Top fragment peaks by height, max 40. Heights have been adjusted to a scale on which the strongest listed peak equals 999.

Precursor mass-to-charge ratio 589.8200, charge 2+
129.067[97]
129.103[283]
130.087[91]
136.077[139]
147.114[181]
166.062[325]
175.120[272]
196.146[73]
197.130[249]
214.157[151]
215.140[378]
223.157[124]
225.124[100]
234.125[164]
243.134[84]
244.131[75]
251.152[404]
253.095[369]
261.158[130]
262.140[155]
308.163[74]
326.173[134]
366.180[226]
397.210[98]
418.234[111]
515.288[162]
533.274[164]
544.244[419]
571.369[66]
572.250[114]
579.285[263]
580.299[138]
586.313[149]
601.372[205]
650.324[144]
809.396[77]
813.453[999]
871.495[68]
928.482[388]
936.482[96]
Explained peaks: 175.120 (y(1)); 601.372 (y(5)); 813.453 (y(7)); 928.482 (y(8)); 533.274 (y(9)^2); 251.152 (b(2)); 366.180 (b(3)); 223.157 (a(2)); 326.173 (internal PDL)
Leading candidate: IHDPDLLAER (very likely)
Mods: none | Theoretical neutral mass: 1177.6091 Da | Bond coverage: 5 of 9 | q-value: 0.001 | Residues the ladder does not order: P4-D5, L6-E9

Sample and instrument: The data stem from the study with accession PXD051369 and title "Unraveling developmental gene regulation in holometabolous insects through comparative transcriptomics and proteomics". The sample was sourced from Bombyx mori. Proteins were digested with trypsin. The spectra come from Orbitrap Exploris 480, and fragmentation was by HCD.